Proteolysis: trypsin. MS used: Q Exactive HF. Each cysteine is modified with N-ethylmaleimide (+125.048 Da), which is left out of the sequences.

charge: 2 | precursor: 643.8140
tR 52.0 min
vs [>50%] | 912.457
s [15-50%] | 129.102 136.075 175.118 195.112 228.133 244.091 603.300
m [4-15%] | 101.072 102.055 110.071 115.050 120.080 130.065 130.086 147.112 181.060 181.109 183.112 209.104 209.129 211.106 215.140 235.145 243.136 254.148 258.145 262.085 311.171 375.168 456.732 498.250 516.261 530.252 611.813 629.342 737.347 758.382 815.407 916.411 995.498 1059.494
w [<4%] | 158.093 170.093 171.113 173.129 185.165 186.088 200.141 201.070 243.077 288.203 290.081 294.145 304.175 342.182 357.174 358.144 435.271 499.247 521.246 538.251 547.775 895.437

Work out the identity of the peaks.
175.118 -> y1 +R | 288.203 -> y2 +I | 516.261 -> y3 +C | 629.342 -> y4 +L | 758.382 -> y5 +E | 815.407 -> y6 +G | 912.457 -> y7 +P | 456.732 -> y7(2+) | 1059.494 -> y8 +M[Oxidation] | 530.252 -> y8(2+) | 228.133 -> b2 +LN | 375.168 -> b3 +M[Oxidation] | 158.093 -> y1-17 | 498.250 -> y3-18 | 895.437 -> y7-17 | 995.498 -> y8-64 | 521.246 -> y8-18(2+) | 211.106 -> b2-17 | 311.171 -> b3-64 | 358.144 -> b3-17 | 200.141 -> a2 | 611.813 -> precursor-64(2+) | 262.085 -> int. NM[Oxidation] | 102.055 -> E immonium

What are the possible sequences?
LNM[Oxidation]PGELCIR (99%)

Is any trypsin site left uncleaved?
Missed cleavages: none.

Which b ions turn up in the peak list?
b2 and b3.

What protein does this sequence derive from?
Medium-chain acyl-CoA ligase ACSF2, mitochondrial (Acsf2, Q499N5), residues 455 to 464 (not unique: other genes encoding it, 1).

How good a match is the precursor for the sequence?
The calculated m/z is 643.8152, so the error is -1.9 ppm.